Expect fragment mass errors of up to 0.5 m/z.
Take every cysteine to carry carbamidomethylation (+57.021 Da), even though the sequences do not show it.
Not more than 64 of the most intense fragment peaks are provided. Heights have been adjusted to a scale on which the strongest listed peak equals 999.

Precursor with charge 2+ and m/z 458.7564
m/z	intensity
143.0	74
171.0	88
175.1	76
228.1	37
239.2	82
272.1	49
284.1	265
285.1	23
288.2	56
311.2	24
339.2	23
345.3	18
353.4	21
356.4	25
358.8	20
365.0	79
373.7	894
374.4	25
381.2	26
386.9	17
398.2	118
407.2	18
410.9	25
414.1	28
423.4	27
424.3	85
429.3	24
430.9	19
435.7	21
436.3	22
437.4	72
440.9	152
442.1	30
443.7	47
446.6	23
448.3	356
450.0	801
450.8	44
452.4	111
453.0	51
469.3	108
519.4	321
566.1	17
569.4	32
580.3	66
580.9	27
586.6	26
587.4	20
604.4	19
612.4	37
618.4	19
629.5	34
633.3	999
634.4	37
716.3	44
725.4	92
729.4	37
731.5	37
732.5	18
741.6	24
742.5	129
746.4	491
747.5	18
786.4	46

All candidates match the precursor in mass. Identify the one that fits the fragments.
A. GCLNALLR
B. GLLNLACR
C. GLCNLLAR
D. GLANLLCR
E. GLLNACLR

E = GLLNACLR.

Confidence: near certain, 99%
Annotated peaks: y5 633.3, y6²⁺ 373.7, prec-H2O²⁺ 450.0, y6 746.4, y3 448.3, y4 519.4, b3 284.1, b7 742.5, b4 398.2, b5-NH3 452.4, b5 469.3, b7-NH3 725.4, b2 171.0, y1 175.1, y2 288.2, y5 13C 634.4, y6-NH3 729.4, b6 629.5, b4-NH3 381.2, y6 13C 747.5